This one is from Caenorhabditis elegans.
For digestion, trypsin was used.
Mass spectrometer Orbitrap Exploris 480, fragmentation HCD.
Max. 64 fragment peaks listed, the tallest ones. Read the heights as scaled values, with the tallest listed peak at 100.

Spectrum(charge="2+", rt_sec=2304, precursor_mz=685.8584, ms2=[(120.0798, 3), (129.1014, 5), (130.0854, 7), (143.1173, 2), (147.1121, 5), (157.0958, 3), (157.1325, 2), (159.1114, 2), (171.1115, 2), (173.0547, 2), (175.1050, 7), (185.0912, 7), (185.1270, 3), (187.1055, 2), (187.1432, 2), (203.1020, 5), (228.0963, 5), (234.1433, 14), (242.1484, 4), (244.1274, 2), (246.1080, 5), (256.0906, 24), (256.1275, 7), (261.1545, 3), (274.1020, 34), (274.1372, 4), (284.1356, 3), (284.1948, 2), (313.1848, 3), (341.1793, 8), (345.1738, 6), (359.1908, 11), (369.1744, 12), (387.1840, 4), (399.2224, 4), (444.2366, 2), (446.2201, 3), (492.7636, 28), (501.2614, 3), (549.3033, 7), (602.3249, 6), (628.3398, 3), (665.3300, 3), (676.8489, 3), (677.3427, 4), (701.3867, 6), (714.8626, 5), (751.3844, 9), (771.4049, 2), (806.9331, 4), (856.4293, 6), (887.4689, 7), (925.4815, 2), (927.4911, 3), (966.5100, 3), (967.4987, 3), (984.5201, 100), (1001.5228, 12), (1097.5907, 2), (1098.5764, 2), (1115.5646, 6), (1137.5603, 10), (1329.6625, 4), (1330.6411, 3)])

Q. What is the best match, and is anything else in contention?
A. N[Deamidated]GTLPWVRPDSK
Certainty: almost certain, 99%

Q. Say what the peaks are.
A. 147.1121 -> y1, 234.1433 -> y2, 446.2201 -> y4, 602.3249 -> y5, 701.3867 -> y6, 887.4689 -> y7, 444.2366 -> y7++, 984.5201 -> y8, 492.7636 -> y8++, 549.3033 -> y9++, 628.3398 -> y11++, 173.0547 -> b2, 274.1020 -> b3, 387.1840 -> b4, 925.4815 -> b8, 1137.5603 -> b10, 129.1014 -> y1-H2O, 130.0854 -> y1-NH3, 966.5100 -> y8-H2O, 967.4987 -> y8-NH3, 256.0906 -> b3-H2O, 369.1744 -> b4-H2O, 246.1080 -> a3, 359.1908 -> a4, 676.8489 -> parent-H2O++, 677.3427 -> parent-NH3++, 284.1356 -> internal-PW, 751.3844 -> internal-PWVRPD

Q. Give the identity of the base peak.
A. m/z 984.5201 is y8: the last 8 residues (PWVRPDSK), charge 1+.

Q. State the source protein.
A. Probable S-adenosylmethionine synthase 1 (sams-1, O17680), residues 157 to 168.

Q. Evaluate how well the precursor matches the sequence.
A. Error +2.4 ppm vs. calculated m/z 685.8568.